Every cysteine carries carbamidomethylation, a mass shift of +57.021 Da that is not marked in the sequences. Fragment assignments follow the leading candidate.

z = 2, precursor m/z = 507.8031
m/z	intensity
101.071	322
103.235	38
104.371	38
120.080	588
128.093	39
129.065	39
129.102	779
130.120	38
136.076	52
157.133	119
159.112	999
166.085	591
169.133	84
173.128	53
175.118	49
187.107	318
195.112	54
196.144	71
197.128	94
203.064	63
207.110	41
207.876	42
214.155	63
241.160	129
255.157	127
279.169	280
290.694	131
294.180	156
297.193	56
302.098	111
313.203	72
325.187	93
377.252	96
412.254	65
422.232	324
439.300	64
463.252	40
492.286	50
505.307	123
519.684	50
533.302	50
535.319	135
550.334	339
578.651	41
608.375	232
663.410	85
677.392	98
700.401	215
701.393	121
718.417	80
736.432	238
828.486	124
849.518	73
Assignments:
immonium Q	101.071
immonium F	120.080
a2	159.112
y1	166.085
internal-PV-CO	169.133
b2	187.107
internal-PP	195.112
internal-PV	197.128
b5^2+	255.157
y2	279.169
internal-PPV	294.180
b3-H2O	297.193
internal-PVQ	325.187
b4	412.254
internal-PPVQL	535.319
b6	608.375
y6	700.401
b7-H2O	718.417
b7	736.432
b8	849.518
Matches:
1) SVKPPVQLF | 99%
Elemental formula: C49H79N11O12
Error: +0.7 ppm
Bond coverage: 7 of 8
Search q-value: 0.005
Source protein: ATP synthase subunit 5, mitochondrial (DASC09_032150, A0AAV5QLQ5)
Residues: 16-24
Precursor neutral mass: 1013.592 Da
Stretches of unproven order: S1-V2

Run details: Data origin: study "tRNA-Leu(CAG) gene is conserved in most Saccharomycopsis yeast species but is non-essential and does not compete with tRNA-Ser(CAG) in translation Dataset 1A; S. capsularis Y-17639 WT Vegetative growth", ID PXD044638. Taxonomy: Saccharomycopsis capsularis. The sample: strain: NRRL Y-17639; genotype: wild type; material: cells; medium: YPD agar; time: vegetative growth, 3 days. Digestion protease: trypsin. Acquired on Q Exactive with HCD.